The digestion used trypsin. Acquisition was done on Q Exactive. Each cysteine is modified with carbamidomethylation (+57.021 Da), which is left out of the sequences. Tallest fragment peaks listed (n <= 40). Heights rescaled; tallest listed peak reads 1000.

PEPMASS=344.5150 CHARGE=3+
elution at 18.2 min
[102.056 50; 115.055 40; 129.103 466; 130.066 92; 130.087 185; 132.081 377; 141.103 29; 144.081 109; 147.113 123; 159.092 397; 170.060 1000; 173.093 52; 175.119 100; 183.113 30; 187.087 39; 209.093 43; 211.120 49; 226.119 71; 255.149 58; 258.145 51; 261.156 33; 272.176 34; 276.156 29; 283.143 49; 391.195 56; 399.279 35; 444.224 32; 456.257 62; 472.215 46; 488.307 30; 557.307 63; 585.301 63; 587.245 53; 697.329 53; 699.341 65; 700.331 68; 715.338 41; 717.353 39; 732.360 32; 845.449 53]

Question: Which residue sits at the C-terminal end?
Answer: Lysine, written K.

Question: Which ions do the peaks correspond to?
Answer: 147.113 = y1 +K, 261.156 = y2 +N, 732.360 = y6, 845.449 = y7 +I, 129.103 = y1-H2O, 130.087 = y1-NH3, 187.087 = y3-NH3²⁺, 715.338 = y6-NH3, 255.149 = b4-H2O²⁺, 272.176 = a2, 456.257 = internal IARD, 472.215 = internal ARDE, 102.056 = immonium E, 159.092 = immonium W

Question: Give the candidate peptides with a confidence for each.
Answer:
#1 WIARDENK [0.99]

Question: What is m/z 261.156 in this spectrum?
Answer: The peak at m/z 261.156 is the ion y2, which here means the last 2 residues (NK), charge 1+.